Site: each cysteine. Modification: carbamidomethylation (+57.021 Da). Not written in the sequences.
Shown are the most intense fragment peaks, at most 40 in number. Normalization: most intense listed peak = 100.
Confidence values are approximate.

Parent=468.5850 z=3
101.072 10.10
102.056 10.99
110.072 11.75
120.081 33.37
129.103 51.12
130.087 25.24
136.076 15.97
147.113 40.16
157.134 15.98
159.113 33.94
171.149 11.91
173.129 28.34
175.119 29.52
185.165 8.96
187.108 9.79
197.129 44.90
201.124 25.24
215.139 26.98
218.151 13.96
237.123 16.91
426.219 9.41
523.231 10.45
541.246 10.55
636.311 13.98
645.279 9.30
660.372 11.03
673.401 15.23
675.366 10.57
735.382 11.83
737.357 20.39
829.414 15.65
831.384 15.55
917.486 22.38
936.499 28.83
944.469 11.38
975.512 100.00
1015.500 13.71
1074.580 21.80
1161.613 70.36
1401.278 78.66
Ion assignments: [(102.06, "a(1)+"), (129.10, "y(1)-H2O+"), (130.09, "y(1)-NH3+"), (147.11, "y(1)+"), (201.12, "y(2)-NH3+"), (215.14, "a(2)+"), (218.15, "y(2)+"), (944.47, "b(8)+"), (975.51, "y(8)+"), (1074.58, "y(9)+"), (1161.61, "y(10)+")]
Likeliest peptide: ELSVTEREELAK [very high]
Modified residues: none | Chemical formula: C59H102N16O23 | Monoisotopic mass: 1402.7304 Da | Error: +2.0 ppm | Explained intensity: 41% | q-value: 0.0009 | Precursor neutral mass: 1402.733 Da | Order not fixed by the main ion series: E1-L2, T5-E8, E9-L10

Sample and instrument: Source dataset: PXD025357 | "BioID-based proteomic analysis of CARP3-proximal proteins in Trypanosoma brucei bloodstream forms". Sample organism: Trypanosoma brucei. The sample: material: cells; time: bloodstream form. Proteins were cut into peptides with trypsin. Instrument for these spectra: Q Exactive. Multiply charged fragments may be listed at their singly charged m/z, since the data were charge-deconvoluted.